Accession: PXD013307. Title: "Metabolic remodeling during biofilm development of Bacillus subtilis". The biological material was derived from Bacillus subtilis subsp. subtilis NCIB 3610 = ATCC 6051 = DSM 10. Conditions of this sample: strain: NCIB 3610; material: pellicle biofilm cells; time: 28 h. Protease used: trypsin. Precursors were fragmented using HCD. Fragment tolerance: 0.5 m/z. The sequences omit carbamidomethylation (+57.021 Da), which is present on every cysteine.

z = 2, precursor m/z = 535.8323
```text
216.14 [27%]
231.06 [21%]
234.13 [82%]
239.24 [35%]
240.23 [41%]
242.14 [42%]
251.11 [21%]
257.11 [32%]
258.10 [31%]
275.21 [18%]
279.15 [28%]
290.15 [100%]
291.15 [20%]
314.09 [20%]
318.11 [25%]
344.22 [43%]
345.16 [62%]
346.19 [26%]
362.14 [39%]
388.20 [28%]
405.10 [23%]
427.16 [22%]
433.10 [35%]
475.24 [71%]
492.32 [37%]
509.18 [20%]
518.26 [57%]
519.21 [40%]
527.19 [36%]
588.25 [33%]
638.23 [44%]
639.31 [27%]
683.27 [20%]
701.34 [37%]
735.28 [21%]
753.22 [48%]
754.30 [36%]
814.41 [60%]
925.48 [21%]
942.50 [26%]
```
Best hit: KQIIAELQK
Assignment confidence: very high, 99%
Other candidates: none found
Theoretical neutral mass: 1069.6495 Da
Explained intensity: 22%
Bond coverage: 6 of 8
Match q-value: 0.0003
Residues whose order the peaks leave open: A5-E6, Q8-K9
Peak labels: 242.14 -> b4++ | 257.11 -> b2 | 275.21 -> y2 | 388.20 -> y3 | 588.25 -> y5 | 683.27 -> b6 | 701.34 -> y6 | 814.41 -> y7 | 925.48 -> y8-NH3 | 942.50 -> y8